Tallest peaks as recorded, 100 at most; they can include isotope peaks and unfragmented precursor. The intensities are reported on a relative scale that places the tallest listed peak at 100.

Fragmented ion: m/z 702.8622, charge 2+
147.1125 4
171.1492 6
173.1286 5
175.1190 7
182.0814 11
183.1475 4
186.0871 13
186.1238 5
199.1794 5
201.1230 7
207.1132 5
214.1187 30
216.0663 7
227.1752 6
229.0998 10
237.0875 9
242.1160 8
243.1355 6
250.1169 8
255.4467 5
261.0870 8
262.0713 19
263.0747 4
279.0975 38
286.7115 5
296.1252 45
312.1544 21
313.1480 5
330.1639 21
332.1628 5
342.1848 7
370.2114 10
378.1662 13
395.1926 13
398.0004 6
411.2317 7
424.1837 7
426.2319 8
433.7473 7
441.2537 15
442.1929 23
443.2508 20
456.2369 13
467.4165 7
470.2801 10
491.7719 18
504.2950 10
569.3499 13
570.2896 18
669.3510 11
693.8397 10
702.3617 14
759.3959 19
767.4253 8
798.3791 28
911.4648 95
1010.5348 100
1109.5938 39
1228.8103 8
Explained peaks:
y1: 182.0814
a3: 214.1187
int PM: 229.0998
b3: 242.1160
y2-NH3: 279.0975
y2: 296.1252
b4: 313.1480
int PMI: 342.1848
y3-NH3: 378.1662
y3: 395.1926
b5-H2O: 424.1837
int PAEK: 426.2319
int PMIV: 441.2537
b5: 442.1929
b9²⁺: 456.2369
int KPMI: 470.2801
b6: 570.2896
b8: 798.3791
b9: 911.4648
b10: 1010.5348
b11: 1109.5938
Best match: SGPAEKPMIVVNY
Assignment confidence: 99%
Modifications: none; Monoisotopic mass: 1403.7119 Da; Precursor error: -1.5 ppm; Protein's organism: Arabidopsis thaliana

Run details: The sample comes from Arabidopsis thaliana. The enzyme used for digestion was trypsin.